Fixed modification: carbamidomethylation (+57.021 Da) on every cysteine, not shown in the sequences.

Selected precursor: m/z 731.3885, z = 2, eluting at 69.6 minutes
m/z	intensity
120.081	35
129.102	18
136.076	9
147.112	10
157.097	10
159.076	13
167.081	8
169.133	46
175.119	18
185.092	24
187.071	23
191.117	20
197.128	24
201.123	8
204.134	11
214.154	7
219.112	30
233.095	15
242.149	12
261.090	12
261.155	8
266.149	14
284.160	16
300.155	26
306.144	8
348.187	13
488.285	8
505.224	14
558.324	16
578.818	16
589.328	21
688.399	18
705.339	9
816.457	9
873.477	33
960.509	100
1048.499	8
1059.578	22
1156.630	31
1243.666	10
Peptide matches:
1. FASPVSGQVTAIER | very high, 99%
Matched intensity: 72%; Bonds covered: 10 of 13; Precursor neutral mass: 1460.762 Da; Stretches of unproven order: F1-A2, A11-E13
Labelled peaks:
175.119  y(1)
488.285  y(4)
589.328  y(5)
688.399  y(6)
816.457  y(7)
873.477  y(8)
960.509  y(9)
1059.578  y(10)
1156.630  y(11)
578.818  y(11)++
1243.666  y(12)
219.112  b(2)
306.144  b(3)
191.117  a(2)
157.097  internal-SP-CO
159.076  internal-AS
167.081  internal-SP-H2O
169.133  internal-PV-CO
185.092  internal-SP
197.128  internal-PV
201.123  internal-VT
266.149  internal-SPV-H2O
284.160  internal-SPV
120.081  immonium F

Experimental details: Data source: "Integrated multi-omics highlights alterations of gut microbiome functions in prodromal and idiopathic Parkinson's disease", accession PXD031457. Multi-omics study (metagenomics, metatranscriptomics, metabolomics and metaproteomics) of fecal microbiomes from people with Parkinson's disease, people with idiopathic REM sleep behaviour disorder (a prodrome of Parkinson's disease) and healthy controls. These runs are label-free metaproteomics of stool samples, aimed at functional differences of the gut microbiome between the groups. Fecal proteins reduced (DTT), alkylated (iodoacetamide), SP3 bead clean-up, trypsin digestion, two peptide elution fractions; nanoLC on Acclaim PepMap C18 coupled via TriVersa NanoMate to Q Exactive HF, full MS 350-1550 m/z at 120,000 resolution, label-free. Sample conditions: organism: human gut metagenome; material: feces. The peptides come from proteins digested with trypsin. Note that the instrument was Q Exactive HF.